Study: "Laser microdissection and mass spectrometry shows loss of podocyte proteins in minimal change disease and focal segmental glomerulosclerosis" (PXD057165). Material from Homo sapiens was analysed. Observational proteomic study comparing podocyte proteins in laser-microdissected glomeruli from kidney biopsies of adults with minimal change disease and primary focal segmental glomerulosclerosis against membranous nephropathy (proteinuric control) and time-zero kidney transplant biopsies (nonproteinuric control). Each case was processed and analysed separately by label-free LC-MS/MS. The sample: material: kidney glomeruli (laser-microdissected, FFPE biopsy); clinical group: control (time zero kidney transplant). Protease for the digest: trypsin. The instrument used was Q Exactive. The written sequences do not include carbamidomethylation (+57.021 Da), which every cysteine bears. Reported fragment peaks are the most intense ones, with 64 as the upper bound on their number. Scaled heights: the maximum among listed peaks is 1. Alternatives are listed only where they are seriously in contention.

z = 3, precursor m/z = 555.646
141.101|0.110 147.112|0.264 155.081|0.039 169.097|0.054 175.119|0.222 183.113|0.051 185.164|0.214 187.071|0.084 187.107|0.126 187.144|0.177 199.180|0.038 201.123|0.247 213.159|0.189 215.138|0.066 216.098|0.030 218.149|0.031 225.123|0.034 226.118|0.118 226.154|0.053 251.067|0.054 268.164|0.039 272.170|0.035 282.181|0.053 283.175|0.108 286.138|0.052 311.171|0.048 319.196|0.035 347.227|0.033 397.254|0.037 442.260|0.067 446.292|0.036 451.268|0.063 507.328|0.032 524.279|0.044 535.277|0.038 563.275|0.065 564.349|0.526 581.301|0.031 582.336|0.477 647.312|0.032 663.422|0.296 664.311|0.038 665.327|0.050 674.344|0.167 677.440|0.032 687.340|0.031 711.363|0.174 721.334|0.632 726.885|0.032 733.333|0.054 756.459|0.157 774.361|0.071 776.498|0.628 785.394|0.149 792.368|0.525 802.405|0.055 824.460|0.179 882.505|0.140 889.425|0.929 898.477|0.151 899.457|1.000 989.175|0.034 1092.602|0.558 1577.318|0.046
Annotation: y1 147.11, y2 218.15, y3 319.20, y6 664.31, y7 721.33, y8 792.37, y9 889.43, y15++ 726.89, b2 213.16, b7 663.42, b8 776.50, y2-NH3 201.12, y8-H2O 774.36, a2 185.16, int PA-CO 141.10, int GP 155.08, int PA 169.10, int PAG 226.12, int PK 226.15, int LGP 268.16, int PAL 282.18, int GPK 283.18, int PKPAL 507.33
First choice: VLGPKPALPAGTEDTAK
Reliability: 99%
Next best: none
PTMs: none
Molecular formula: C74H125N19O24
Theoretical neutral mass: 1663.9145 Da
Intensity explained: 47%
Bonds covered: 9 of 16
Specificity: one end was not made by the enzyme
Order not fixed by the main ion series: V1-L2, G3-A7, T12-D14